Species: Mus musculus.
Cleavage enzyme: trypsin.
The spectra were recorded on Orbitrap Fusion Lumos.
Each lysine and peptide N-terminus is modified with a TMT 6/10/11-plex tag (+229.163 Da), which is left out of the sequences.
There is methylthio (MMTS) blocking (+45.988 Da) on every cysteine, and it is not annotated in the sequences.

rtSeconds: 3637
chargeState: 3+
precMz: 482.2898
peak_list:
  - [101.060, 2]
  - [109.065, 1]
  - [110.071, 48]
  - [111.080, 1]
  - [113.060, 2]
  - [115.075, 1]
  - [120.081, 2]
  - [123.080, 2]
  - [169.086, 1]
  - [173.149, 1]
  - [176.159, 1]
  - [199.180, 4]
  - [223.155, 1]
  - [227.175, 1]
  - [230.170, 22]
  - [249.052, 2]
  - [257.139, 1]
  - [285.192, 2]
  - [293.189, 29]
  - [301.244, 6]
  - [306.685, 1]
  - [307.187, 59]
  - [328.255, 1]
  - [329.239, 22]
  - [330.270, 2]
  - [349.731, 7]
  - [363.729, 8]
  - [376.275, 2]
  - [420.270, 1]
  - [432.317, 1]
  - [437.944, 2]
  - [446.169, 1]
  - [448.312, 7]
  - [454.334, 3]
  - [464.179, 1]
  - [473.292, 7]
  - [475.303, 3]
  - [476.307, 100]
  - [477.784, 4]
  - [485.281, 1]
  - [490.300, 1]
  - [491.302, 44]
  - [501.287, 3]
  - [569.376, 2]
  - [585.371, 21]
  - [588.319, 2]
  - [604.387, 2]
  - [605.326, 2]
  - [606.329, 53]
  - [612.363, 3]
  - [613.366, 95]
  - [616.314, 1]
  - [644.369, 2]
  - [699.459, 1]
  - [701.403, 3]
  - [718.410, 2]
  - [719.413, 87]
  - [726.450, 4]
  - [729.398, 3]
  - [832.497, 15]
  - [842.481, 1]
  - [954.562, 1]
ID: VFHILDKD, probability 99%
Modified residues: only the fixed ones
Elemental formula: C62[13C]8H111N13[15N]2O17
Monoisotopic mass: 1443.8491 Da
Source protein: Parvalbumin alpha (Pvalb, P32848)
Location: 47-54
Taxon: Mus musculus
Termini: one end was not made by the enzyme
Annotated peaks:
491.30 → y2
606.33 → y3
719.41 → y4
832.50 → y5
485.28 → y6++
329.24 → b1
476.31 → b2
613.37 → b3
307.19 → b3++
726.45 → b4
363.73 → b4++
420.27 → b5++
954.56 → b6
477.78 → b6++
473.29 → y2-H2O
588.32 → y3-H2O
701.40 → y4-H2O
301.24 → a1
448.31 → a2
585.37 → a3
199.18 → IL-CO internal
227.18 → IL internal
699.46 → ILDK internal
110.07 → imm H
120.08 → imm F
230.17 → cleaved tag